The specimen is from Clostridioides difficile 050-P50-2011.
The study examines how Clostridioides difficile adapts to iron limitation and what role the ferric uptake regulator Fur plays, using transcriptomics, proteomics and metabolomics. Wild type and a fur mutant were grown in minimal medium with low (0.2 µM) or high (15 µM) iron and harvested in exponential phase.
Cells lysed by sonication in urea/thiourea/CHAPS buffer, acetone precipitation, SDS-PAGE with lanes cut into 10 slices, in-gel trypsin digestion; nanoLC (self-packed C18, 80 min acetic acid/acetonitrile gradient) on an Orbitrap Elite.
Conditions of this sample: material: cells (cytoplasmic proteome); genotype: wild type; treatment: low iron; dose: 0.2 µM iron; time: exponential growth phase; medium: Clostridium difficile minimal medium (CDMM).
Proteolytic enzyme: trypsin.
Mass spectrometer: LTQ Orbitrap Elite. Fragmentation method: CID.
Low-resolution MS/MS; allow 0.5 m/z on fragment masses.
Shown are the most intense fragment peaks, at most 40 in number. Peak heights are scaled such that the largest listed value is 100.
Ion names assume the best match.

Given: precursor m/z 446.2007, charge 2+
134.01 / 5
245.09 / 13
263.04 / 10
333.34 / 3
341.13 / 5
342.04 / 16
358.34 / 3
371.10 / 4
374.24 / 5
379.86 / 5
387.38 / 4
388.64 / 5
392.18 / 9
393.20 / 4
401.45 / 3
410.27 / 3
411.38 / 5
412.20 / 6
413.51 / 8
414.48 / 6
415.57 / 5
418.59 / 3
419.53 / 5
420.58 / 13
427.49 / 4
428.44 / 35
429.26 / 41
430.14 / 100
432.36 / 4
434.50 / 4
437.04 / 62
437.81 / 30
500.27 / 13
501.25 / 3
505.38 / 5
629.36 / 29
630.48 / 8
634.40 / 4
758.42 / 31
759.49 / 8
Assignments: 134.01 [y1], 263.04 [y2], 392.18 [y3], 505.38 [y4], 634.40 [y5], 500.27 [b4], 629.36 [b5], 758.42 [b6], 245.09 [y2-H2O], 374.24 [y3-H2O], 437.04 [precursor-H2O^2+], 393.20 [y3 isotope], 501.25 [b4 isotope], 630.48 [b5 isotope], 759.49 [b6 isotope]
Sequence: KEEIEED
Assignment confidence: 0.98
Modifications: none; Molecular formula: C36H58N8O18; Mass error: -0.1 ppm; Explained intensity: 40%; Bonds covered: 5 of 6; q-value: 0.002; Measured neutral mass: 890.387 Da